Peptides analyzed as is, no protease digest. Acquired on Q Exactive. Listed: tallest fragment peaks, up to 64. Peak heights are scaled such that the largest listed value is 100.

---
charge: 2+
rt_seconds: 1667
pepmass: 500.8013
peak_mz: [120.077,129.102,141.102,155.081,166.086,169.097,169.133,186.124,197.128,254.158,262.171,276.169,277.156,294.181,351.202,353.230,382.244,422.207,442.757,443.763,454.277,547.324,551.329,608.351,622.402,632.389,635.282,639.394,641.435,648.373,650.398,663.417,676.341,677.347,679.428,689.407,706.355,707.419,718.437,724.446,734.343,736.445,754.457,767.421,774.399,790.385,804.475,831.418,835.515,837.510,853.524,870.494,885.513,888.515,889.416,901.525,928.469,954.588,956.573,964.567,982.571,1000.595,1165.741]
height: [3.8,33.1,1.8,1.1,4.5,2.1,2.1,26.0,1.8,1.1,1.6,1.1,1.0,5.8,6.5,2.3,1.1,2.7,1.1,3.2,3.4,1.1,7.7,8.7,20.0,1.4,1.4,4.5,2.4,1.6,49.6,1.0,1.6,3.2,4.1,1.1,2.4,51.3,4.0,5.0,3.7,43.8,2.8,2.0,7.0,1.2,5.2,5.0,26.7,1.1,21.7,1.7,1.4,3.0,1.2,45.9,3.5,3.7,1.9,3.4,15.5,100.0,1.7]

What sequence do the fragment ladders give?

The precursor ion (m/z 500.8013, charge 2+) has a neutral mass of 999.588 Da.

y series read C-terminus first; origin at water plus a proton (19.018):
y1 166.086: +147.068 = F
y2 294.181: +128.095 = K
y3 351.202: +57.021 = G
y5 547.324: +196.122 = a mass that would fit P + V
y6 648.373: +101.049 = T
y7 804.475: +156.102 = R
y8 901.525: +97.050 = P
Difference between MH+ and the last y ion: 99.07 = V

Start at 1.007 (a proton) and follow the b series from the N-terminus:
b2 197.128: +196.121 = a mass that would fit P + V
b3 353.230: +156.102 = R
b4 454.277: +101.047 = T
b5 551.329: +97.052 = P
b6 650.398: +99.069 = V
b7 707.419: +57.021 = G
b8 835.515: +128.096 = K
Subtract the last b ion from the whole peptide (MH+, less water): 147.07 = F

The peptide comes out as VPRTPVGKF, calculated mass 999.587 Da.

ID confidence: secure, 99%
Interpreted peaks:
  166.09 y1
  294.18 y2
  351.20 y3
  547.32 y5
  648.37 y6
  804.48 y7
  901.53 y8
  197.13 b2
  353.23 b3
  454.28 b4
  551.33 b5
  276.17 b5^2
  650.40 b6
  707.42 b7
  835.52 b8
  277.16 y2-NH3
  442.76 y8-NH3^2
  632.39 b6-H2O
  689.41 b7-H2O
  169.13 a2
  622.40 a6
  679.43 a7
  1000.60 precursor
  382.24 int(PVGK)
  608.35 int(PRTPVG)